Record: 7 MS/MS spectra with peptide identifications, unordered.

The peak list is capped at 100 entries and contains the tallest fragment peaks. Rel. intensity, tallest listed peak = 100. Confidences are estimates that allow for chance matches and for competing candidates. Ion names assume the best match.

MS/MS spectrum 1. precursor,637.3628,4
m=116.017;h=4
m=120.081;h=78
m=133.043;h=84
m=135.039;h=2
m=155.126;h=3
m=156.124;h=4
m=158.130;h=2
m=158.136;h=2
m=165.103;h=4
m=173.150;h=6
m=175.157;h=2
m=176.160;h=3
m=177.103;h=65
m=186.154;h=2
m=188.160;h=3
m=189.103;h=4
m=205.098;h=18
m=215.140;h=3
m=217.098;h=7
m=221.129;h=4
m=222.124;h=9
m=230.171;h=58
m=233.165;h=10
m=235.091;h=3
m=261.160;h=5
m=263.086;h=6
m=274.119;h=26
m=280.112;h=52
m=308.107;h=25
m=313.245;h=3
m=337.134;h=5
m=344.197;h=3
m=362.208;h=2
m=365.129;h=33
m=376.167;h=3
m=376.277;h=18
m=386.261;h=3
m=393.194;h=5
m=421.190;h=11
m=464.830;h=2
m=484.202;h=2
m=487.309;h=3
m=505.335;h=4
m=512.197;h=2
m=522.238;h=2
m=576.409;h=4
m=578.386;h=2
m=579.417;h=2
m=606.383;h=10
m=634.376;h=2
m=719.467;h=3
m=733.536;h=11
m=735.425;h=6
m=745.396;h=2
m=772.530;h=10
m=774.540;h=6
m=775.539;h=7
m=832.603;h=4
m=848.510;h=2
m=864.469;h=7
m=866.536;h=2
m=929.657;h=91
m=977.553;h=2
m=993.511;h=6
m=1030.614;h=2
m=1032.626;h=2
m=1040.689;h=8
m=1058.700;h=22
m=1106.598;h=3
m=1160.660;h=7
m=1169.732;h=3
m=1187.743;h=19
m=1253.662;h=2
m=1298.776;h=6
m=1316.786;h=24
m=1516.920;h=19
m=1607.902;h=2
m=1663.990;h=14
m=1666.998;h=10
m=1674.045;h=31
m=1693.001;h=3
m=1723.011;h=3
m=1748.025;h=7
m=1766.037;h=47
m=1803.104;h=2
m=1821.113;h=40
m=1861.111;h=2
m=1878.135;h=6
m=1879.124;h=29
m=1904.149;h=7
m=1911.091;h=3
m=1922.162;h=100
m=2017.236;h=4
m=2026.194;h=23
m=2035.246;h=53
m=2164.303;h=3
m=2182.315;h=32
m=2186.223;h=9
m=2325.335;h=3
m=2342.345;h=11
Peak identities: 120.081: imm F | 133.043: imm C(cam) | 177.103: a2 | 205.098: b2 | 215.140: internal IT | 230.171: tag ion | 233.165: internal FI-CO | 261.160: internal FI | 280.112: internal FC(+57.02)-CO | 308.107: internal FC(+57.02) | 337.134: a3 | 344.197: internal FIT-H2O | 362.208: internal FIT | 365.129: b3 | 376.277: y1 | 421.190: internal C(+57.02)FI | 484.202: a4 | 487.309: internal K(+229.16)E | 505.335: internal FK(+229.16) | 512.197: b4 | 522.238: internal C(+57.02)FIT | 606.383: internal TFK(+229.16) | 634.376: internal FK(+229.16)E | 719.467: internal ITFK(+229.16) | 733.536: y2 | 735.425: internal TFK(+229.16)E | 745.396: internal K(+229.16)EEE | 832.603: y3 | 929.657: y4 | 1040.689: y5-H2O | 1058.700: y5 | 1169.732: y6-H2O | 1187.743: y6 | 1298.776: y7-H2O | 1316.786: y7 | 1674.045: y8 | 1803.104: y9-H2O | 1821.113: y9 | 1904.149: y10-H2O | 1922.162: y10 | 2017.236: y11-H2O | 2035.246: y11 | 2164.303: y12-H2O | 2182.315: y12 | 2325.335: y13-NH3 | 2342.345: y13
Ranked matches:
* GFC(+57.02)FITFK(+229.16)EEEPVK(+229.16)K(+229.16) (confidence 99%)

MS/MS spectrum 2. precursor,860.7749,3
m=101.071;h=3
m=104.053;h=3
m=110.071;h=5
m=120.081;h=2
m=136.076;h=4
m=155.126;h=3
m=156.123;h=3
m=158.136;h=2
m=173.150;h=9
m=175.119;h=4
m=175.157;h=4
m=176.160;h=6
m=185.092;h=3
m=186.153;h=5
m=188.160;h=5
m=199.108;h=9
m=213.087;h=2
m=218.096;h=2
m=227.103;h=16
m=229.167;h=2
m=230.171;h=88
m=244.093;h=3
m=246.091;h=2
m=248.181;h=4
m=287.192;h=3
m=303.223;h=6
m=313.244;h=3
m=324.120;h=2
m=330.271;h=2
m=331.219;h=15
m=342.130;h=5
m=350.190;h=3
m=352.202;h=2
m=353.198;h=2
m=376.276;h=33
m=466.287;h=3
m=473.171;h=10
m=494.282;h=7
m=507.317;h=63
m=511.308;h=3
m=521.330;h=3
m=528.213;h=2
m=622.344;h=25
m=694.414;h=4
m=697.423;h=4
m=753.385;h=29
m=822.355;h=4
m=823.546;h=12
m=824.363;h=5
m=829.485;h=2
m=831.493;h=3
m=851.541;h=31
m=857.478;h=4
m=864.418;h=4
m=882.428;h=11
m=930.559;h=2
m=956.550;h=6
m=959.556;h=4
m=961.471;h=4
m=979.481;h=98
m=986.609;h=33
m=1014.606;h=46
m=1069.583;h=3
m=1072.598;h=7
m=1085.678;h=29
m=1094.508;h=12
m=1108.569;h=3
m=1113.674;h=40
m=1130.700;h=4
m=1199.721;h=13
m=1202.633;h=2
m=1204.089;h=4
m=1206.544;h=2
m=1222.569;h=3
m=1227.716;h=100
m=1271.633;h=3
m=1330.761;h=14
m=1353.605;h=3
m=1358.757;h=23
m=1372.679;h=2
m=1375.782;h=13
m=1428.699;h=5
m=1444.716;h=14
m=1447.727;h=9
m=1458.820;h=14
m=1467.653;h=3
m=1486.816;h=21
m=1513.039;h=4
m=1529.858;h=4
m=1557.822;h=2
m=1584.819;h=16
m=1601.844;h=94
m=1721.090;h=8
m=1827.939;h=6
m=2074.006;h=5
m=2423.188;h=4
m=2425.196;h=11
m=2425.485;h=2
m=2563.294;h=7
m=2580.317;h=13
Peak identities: 101.071: imm Q | 104.053: imm M | 136.076: imm Y | 185.092: internal DP-CO | 199.108: internal PE-CO | 213.087: internal DP | 218.096: internal NM-CO | 227.103: internal PE | 230.171: tag ion | 244.093: internal QD | 246.091: internal NM | 303.223: a1 | 324.120: internal DPE-H2O | 331.219: b1 | 342.130: internal DPE | 376.276: y1 | 466.287: a2 | 473.171: internal DPEM | 494.282: b2 | 507.317: y2 | 521.330: internal YK(+229.16) | 622.344: y3 | 753.385: y4 | 823.546: a3 | 851.541: b3 | 864.418: y5-H2O | 882.428: y5 | 961.471: y6-H2O | 979.481: y6 | 986.609: a4 | 1014.606: b4 | 1085.678: a5 | 1094.508: y7 | 1113.674: b5 | 1199.721: a6 | 1222.569: y8 | 1227.716: b6 | 1330.761: a7 | 1353.605: y9 | 1358.757: b7 | 1458.820: a8 | 1467.653: y10 | 1486.816: b8 | 1584.819: b9-NH3 | 1601.844: b9 | 1827.939: b11 | 2074.006: b13 | 2580.317: prec
Ranked matches:
* (+229.16)-TYK(+229.16)YVNMQDPEMDMK(+229.16) (confidence 99%)

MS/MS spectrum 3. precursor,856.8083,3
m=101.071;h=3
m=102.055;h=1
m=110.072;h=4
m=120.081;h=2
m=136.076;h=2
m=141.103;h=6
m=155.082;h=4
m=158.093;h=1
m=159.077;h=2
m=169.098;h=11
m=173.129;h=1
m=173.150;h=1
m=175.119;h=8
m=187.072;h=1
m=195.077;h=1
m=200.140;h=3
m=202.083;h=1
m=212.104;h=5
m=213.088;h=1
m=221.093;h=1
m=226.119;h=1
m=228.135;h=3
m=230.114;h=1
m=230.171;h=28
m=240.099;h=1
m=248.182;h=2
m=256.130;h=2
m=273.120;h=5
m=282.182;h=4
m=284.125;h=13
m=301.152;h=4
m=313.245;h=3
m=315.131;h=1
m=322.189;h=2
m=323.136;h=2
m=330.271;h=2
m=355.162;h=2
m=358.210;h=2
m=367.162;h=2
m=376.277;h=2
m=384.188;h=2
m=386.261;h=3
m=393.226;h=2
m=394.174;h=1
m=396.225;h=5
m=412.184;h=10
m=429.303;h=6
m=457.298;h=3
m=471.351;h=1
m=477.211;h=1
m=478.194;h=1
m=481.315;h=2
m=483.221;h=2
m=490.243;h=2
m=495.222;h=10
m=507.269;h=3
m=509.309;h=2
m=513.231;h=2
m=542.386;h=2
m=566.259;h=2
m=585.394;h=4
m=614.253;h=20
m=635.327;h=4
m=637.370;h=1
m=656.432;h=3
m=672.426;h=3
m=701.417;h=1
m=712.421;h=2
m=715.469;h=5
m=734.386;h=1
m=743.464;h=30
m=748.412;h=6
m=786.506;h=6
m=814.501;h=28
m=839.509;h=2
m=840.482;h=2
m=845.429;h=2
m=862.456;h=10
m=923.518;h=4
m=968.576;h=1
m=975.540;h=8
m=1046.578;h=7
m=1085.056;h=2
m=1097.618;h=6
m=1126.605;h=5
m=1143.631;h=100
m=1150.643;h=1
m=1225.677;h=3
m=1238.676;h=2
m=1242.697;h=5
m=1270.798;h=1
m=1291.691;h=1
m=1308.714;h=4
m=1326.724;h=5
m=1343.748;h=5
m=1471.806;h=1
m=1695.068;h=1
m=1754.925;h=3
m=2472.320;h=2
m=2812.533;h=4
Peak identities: 101.071: imm Q | 102.055: imm E | 120.081: imm F | 141.103: internal AP-CO | 155.082: internal PG | 158.093: y1-NH3 | 159.077: b2 | 169.098: internal AP | 175.119: y1 | 187.072: internal GE | 200.140: internal NI-CO | 202.083: internal SN | 212.104: internal QT-H2O | 226.119: internal APG | 228.135: internal NI | 230.114: internal QT | 230.171: tag ion | 273.120: b3 | 282.182: internal PAL | 284.125: internal PGE | 315.131: internal GEQ | 322.189: y2 | 355.162: internal APGE | 393.226: y3 | 396.225: internal PALN | 412.184: internal PGEQ | 429.303: internal K(+229.16)A | 471.351: internal IK(+229.16) | 490.243: y4-NH3 | 507.269: y4 | 509.309: internal PALNL | 513.231: internal PGEQT | 542.386: internal IK(+229.16)A | 585.394: internal NIK(+229.16) | 635.327: y5 | 637.370: internal PALNLQ | 656.432: internal NIK(+229.16)A | 672.426: internal SNIK(+229.16) | 715.469: a5 | 743.464: b5 | 748.412: y6 | 786.506: a6 | 814.501: b6 | 845.429: y7-NH3 | 862.456: y7 | 968.576: b8 | 975.540: y8 | 1046.578: y9 | 1097.618: b9 | 1126.605: y10-NH3 | 1143.631: y10 | 1225.677: b10 | 1242.697: y11 | 1308.714: b11-H2O | 1326.724: b11 | 1343.748: y12 | 1471.806: y13 | 1754.925: y16
Ranked matches:
* ASNIK(+229.16)APGEQTVPALNLQNAFR (confidence 99%)

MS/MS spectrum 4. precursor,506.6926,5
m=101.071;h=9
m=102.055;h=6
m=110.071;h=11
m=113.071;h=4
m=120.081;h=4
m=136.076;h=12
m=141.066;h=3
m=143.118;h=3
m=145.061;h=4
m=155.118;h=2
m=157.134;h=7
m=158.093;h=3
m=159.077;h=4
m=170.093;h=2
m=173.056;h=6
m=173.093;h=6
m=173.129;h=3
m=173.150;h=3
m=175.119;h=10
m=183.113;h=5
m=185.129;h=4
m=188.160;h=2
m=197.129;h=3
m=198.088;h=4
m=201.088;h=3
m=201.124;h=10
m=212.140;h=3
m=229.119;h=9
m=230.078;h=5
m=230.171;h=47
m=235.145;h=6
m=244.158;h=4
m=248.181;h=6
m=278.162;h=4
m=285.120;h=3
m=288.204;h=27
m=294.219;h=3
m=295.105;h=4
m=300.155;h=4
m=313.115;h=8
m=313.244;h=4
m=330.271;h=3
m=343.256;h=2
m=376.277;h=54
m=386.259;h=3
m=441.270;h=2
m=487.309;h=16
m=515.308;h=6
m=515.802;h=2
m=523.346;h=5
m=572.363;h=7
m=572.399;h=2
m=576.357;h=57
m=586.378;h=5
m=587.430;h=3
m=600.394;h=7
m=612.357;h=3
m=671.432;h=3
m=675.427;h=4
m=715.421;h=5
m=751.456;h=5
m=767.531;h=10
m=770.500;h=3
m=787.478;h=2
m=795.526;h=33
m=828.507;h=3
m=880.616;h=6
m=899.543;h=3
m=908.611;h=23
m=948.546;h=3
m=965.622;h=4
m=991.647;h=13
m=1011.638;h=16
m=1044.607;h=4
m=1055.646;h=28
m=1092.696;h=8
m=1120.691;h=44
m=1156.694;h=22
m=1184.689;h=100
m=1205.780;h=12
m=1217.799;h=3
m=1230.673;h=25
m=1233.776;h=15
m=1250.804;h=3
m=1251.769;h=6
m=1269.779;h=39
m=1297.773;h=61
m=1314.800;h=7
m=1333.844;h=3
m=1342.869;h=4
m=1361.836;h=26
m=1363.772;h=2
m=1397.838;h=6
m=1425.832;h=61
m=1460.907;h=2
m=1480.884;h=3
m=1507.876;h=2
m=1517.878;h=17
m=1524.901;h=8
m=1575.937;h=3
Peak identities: 101.071: imm Q | 102.055: imm E | 110.071: imm H | 141.066: internal GT-H2O | 145.061: internal N(+0.98)G-CO | 159.077: internal GT | 173.056: internal N(+0.98)G | 173.093: internal AE-CO | 173.129: internal TV-CO | 183.113: internal TV-H2O | 201.088: internal AE | 201.124: internal TV | 230.078: internal N(+0.98)GG | 230.171: tag ion | 244.158: y2-H2O^2 | 294.219: b1^2 | 300.155: internal VAE | 376.277: y1 | 487.309: y2-H2O | 576.357: y3 | 587.430: b1 | 675.427: y4 | 767.531: a3 | 795.526: b3 | 880.616: a4 | 908.611: b4 | 991.647: b5-CH4SO | 1055.646: b5 | 1120.691: b6-CH4SO | 1156.694: a6 | 1184.689: b6 | 1233.776: b7-CH4SO | 1269.779: a7 | 1297.773: b7 | 1361.836: b8-CH4SO | 1397.838: a8 | 1425.832: b8 | 1460.907: b9-CH4SO | 1507.876: b9-NH3 | 1524.901: b9 | 1575.937: b10-CH4SO
Ranked matches:
* (+229.16)-K(+229.16)AHLM(+15.99)EIQVN(+0.98)GGTVAEK(+229.16) (confidence 90%)

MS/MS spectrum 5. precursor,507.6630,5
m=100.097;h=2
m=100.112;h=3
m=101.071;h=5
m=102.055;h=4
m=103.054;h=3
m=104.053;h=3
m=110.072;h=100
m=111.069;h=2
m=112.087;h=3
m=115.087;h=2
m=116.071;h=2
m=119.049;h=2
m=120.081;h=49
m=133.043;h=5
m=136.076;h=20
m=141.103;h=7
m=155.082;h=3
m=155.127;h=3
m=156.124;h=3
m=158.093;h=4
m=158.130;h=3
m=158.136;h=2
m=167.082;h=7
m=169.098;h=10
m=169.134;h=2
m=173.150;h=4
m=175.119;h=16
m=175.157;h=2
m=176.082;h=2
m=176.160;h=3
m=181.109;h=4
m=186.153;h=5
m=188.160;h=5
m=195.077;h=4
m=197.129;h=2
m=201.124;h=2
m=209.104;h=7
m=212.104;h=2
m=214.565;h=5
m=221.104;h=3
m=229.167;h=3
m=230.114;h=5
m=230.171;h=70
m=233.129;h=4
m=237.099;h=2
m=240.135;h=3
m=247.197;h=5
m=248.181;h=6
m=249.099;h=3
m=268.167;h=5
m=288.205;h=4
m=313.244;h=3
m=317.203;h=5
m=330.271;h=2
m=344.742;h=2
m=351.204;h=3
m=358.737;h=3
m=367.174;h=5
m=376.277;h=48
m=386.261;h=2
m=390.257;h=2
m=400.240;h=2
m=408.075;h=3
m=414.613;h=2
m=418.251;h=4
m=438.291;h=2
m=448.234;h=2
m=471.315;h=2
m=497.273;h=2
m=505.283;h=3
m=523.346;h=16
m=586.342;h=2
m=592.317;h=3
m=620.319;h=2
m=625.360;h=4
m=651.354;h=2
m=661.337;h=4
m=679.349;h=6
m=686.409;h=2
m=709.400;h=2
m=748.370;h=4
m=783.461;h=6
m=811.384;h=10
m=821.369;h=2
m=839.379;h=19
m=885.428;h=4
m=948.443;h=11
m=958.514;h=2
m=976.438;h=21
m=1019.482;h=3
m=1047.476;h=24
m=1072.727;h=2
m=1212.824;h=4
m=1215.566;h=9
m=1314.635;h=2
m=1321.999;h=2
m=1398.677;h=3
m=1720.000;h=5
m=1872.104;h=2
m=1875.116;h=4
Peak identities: 101.071: imm Q | 110.072: imm H | 120.081: imm F | 133.043: imm C(cam) | 136.076: imm Y | 141.103: internal AP-CO | 169.098: internal AP | 181.109: internal HA-CO | 201.124: internal VT | 209.104: internal HA | 212.104: internal TQ-H2O | 230.114: internal TQ | 230.171: tag ion | 240.135: internal APA | 268.167: internal PAV | 317.203: b1 | 367.174: internal TQH | 376.277: y1 | 390.257: a2 | 400.240: b2-H2O | 418.251: b2 | 497.273: internal PAVTQ | 505.283: b3 | 523.346: y2 | 592.317: b4 | 651.354: a5 | 661.337: b5-H2O | 679.349: b5 | 686.409: y3 | 783.461: y4 | 811.384: a6 | 821.369: b6-H2O | 839.379: b6 | 948.443: a7 | 976.438: b7 | 1019.482: a8 | 1047.476: b8 | 1215.566: b10 | 1314.635: b11
Ranked matches:
* (+229.16)-STSSSC(+57.02)HAPAVTQHAPYFK(+229.16) (confidence 99%)

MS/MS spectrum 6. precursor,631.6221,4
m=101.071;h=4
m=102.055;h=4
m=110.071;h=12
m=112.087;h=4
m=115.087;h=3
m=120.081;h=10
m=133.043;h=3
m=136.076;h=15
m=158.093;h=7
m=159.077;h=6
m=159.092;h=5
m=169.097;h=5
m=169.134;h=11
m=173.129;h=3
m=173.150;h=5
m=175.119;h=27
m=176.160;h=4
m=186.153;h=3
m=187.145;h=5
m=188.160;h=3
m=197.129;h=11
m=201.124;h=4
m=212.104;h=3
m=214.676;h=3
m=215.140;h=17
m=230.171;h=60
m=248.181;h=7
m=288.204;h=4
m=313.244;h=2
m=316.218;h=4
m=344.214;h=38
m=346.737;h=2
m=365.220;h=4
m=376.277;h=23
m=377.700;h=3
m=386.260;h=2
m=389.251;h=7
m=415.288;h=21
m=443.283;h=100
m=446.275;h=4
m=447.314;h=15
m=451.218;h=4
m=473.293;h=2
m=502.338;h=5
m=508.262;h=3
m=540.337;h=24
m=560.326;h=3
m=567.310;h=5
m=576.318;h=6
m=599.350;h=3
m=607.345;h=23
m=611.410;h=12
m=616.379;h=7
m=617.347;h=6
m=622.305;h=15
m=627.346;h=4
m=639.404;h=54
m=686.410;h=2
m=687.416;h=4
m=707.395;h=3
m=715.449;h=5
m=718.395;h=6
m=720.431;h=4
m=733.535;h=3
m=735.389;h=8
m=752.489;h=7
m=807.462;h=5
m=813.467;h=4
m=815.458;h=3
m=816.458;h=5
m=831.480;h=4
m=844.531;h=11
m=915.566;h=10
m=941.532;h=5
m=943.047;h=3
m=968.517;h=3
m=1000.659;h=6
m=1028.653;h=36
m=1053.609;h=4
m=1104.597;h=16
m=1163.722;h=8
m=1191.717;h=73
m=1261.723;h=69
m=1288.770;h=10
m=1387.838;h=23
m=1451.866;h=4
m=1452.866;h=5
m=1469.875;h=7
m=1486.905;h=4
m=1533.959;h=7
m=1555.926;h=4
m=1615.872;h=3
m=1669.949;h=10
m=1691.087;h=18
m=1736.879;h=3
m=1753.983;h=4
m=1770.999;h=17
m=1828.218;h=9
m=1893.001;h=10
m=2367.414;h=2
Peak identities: 133.043: imm C(cam) | 136.076: imm Y | 230.171: tag ion | 376.277: y1 | 447.314: y2 | 607.345: y3 | 720.431: y4 | 807.462: y5 | 844.531: b4 | 915.566: b5 | 1000.659: a6 | 1028.653: b6 | 1163.722: a7 | 1191.717: b7 | 1288.770: b8 | 1387.838: b9 | 1469.875: b10-NH3 | 1486.905: b10 | 1555.926: b11-H2O
Ranked matches:
* (+229.16)-AK(+229.16)ADALYPVVSAASIC(+57.02)AK(+229.16) as its M+1 isotope (confidence 99%)

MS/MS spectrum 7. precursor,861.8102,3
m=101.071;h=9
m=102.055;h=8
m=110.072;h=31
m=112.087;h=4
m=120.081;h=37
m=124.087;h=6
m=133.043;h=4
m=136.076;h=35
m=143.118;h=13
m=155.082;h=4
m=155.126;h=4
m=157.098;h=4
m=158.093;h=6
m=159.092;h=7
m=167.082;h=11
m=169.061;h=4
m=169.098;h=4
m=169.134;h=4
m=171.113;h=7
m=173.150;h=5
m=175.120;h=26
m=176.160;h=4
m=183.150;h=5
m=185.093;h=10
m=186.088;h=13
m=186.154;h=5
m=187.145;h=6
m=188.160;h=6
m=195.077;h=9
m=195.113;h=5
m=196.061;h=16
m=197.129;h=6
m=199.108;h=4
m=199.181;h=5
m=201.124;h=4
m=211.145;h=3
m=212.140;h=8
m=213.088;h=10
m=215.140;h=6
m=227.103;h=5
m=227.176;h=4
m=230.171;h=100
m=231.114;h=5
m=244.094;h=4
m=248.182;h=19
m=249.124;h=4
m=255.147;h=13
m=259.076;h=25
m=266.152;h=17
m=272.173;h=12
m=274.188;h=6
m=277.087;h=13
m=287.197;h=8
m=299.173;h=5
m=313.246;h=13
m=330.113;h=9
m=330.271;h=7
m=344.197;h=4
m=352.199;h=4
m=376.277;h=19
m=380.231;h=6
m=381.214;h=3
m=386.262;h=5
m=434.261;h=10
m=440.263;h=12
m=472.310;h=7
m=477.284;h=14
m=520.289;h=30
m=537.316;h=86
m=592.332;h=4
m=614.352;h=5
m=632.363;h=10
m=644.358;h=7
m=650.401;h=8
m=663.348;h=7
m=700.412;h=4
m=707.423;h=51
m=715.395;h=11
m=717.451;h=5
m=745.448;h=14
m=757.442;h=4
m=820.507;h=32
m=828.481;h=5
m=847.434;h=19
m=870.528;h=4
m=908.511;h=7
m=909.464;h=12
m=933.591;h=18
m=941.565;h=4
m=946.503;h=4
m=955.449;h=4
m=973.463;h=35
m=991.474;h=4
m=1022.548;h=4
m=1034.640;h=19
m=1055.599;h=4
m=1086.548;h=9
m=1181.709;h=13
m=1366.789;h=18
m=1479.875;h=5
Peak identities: 101.071: imm Q | 102.055: a1 | 112.087: imm R-NH3 | 120.081: imm F | 143.118: internal LG-CO | 158.093: y1-NH3 | 169.098: internal PA | 171.113: internal LG | 175.120: y1 | 183.150: internal IP-CO | 186.088: internal GQ | 187.145: internal TL-CO | 195.113: internal PP | 197.129: internal TL-H2O | 199.181: internal LL-CO | 211.145: internal IP | 213.088: b2-CH4SO | 215.140: internal TL | 227.176: internal LL | 230.171: tag ion | 231.114: internal FT-H2O | 244.094: internal AGD | 249.124: internal FT | 255.147: y2-NH3 | 259.076: b2-H2O | 266.152: internal PPA | 272.173: y2 | 277.087: b2 | 299.173: internal LGQ | 330.113: b3-H2O | 440.263: y4 | 472.310: internal NK(+229.16) | 520.289: y5-NH3 | 537.316: y5 | 644.358: internal GDNK(+229.16) | 650.401: y6 | 707.423: y7 | 820.507: y8 | 933.591: y9 | 973.463: b7-H2O | 991.474: b7 | 1034.640: y10 | 1086.548: b8-H2O | 1181.709: y11 | 1366.789: y13 | 1479.875: y14
Ranked matches:
* EM(+15.99)AGDNK(+229.16)LLGQFTLIGIPPAPR (confidence 99%)

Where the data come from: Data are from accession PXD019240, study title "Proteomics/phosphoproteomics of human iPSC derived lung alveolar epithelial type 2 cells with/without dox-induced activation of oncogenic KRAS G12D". The sample was taken from Homo sapiens. Proteins were digested with trypsin. Instrument for these spectra: Q Exactive HF-X. Fragments with a clear isotope pattern were recalculated as singly charged ions.